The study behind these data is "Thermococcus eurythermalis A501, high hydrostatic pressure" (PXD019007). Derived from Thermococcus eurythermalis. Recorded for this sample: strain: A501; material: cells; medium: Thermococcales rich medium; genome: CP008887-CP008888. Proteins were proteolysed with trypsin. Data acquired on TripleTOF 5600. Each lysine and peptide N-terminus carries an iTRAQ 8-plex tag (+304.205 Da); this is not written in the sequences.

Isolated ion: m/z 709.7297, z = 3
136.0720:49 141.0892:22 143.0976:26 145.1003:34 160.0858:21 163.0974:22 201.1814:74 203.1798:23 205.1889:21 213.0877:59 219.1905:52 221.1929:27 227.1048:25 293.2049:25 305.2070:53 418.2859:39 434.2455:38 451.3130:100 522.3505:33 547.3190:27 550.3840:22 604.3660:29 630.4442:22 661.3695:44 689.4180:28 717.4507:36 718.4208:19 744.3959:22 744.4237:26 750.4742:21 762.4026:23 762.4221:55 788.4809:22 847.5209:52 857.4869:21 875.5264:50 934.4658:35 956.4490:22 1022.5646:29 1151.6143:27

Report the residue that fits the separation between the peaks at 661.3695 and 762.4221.
A gap of 101.0526 fits threonine (T), residue mass 101.0477.

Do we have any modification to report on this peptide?
No.

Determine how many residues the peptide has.
Residue count: 13.

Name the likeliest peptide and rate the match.
ELNTLFEEPDLAK - 99%

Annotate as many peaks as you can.
| m/z | ion |
|---|---|
| 451.31 | y1 |
| 522.35 | y2 |
| 750.47 | y4 |
| 847.52 | y5 |
| 434.25 | b1 |
| 661.37 | b3 |
| 762.42 | b4 |
| 875.53 | b5 |
| 1022.56 | b6 |
| 1151.61 | b7 |
| 744.42 | b4-H2O |
| 857.49 | b5-H2O |
| 305.21 | cleaved tag |

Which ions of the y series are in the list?
y1, y2, y4 and y5.

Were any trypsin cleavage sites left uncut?
No site was missed.

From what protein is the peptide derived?
Uncharacterized protein (TEU_00470, A0A097QR20), residues 83 to 95.

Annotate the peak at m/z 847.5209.
You are looking at y5 at m/z 847.5209, which corresponds to the last 5 residues (PDLAK), charge 1+.